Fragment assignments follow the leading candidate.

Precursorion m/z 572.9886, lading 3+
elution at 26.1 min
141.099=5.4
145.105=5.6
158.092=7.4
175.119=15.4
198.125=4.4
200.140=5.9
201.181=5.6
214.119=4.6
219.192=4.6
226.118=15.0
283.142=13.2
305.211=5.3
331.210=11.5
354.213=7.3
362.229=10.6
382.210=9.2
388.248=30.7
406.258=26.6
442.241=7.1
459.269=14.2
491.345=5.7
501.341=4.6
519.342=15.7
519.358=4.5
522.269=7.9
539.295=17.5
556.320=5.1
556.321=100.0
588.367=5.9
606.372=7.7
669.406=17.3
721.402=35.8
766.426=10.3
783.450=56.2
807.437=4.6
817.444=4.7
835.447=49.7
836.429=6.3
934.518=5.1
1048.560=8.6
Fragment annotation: 175.119: y1 +R; 331.210: y3 +GV; 459.269: y4 +Q; 556.320: y5 +P; 669.406: y6 +L; 783.450: y7 +N; 406.258: b1 +[+304.2054]-T; 519.342: b2 +L; 606.372: b3 +S; 721.402: b4 +D; 835.447: b5 +N; 934.518: b6 +V; 1048.560: b7 +N; 158.092: y1-NH3; 442.241: y4-NH3; 539.295: y5-NH3; 766.426: y7-NH3; 501.341: b2-H2O; 588.367: b3-H2O; 817.444: b5-H2O; 491.345: a2; 198.125: int PQ-CO; 214.119: int NV; 226.118: int PQ; 283.142: int PQG; 382.210: int PQGV; 305.211: intact tag
Ranked matches:
1. [+304.2054]-TLSDNVNLPQGVR (confidence 99%)
PTMs: an iTRAQ 8-plex tag on the N-terminus
Theoretical neutral mass: 1715.9473 Da
Mass error: -1.9 ppm
Share of listed intensity explained: 66%
Cleavages seen: 11 of 12
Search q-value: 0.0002
Measured neutral mass: 1715.944 Da
Residues the ladder does not order: G11-V12

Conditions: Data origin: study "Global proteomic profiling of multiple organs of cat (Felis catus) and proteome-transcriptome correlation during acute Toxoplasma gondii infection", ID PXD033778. Biological source: Felis catus. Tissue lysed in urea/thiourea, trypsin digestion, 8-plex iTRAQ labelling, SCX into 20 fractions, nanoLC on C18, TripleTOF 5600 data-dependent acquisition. Sample details: time: 7 days post-infection. Protease for the digest: trypsin. The data come from TripleTOF 5600.